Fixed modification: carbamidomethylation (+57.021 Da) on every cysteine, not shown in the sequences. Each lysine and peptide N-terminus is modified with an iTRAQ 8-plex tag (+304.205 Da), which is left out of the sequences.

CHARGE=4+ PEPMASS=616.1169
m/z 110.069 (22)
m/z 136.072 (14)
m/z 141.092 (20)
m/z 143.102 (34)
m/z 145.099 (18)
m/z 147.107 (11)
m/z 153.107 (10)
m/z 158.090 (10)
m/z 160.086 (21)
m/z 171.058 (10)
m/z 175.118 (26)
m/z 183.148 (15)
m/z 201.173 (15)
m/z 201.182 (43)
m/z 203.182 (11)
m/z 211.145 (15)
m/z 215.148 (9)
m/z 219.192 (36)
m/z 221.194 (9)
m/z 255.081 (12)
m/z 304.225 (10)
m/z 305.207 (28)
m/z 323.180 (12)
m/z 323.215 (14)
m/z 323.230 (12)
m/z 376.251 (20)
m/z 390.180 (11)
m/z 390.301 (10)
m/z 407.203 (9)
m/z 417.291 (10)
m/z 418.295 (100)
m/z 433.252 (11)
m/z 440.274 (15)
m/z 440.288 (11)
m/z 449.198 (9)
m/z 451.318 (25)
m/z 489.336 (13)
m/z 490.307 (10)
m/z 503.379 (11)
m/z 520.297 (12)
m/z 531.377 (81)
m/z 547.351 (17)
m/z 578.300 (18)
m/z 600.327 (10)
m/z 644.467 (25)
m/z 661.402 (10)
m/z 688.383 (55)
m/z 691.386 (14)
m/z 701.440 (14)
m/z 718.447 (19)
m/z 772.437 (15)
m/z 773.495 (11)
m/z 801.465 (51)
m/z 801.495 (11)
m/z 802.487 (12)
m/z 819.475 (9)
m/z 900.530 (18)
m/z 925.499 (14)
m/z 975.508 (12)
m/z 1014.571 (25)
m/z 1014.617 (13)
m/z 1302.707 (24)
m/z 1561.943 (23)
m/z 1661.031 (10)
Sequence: LLIEQNKNVIAPLMTR
Assignment confidence: 0.90
Molecular formula: C96[13C]14H193N29[15N]2O29S
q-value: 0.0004
Precursor neutral mass: 2460.438 Da
Order taken from the database: Q5-K7, A11-P12, M14-T15
Identified fragments:
| m/z | ion |
|---|---|
| 158.090 | y(1)-NH3 |
| 175.118 | y(1) |
| 183.148 | int(PL-CO) |
| 211.145 | int(PL) |
| 390.180 | y(3)-NH3 |
| 390.301 | a(1) |
| 407.203 | y(3) |
| 418.295 | b(1) |
| 503.379 | a(2) |
| 520.297 | y(4) |
| 531.377 | b(2) |
| 547.351 | int(NK) |
| 600.327 | y(5)-NH3 |
| 644.467 | b(3) |
| 688.383 | y(6) |
| 772.437 | y(11)-NH3 2+ |
| 773.495 | b(4) |
| 801.465 | y(7) |
| 900.530 | y(8) |
| 1014.571 | y(9) |
| 1561.943 | b(8) |
| 1661.031 | b(9) |

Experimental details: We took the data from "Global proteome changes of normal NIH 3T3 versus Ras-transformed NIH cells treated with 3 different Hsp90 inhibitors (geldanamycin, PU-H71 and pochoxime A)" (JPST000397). Species: Mus musculus. Conditions of this sample: material: cultured fibroblast cells; time: 24 h treatment; medium: DMEM with 10% fetal bovine serum; mixed in run: normal NIH-3T3 and Ras-transformed NIH-3T3 cells treated with vehicle (DMSO), geldanamycin, PU-H71 or pochoxime A. Peptides were produced with trypsin as the protease. Acquisition instrument: TripleTOF 5600.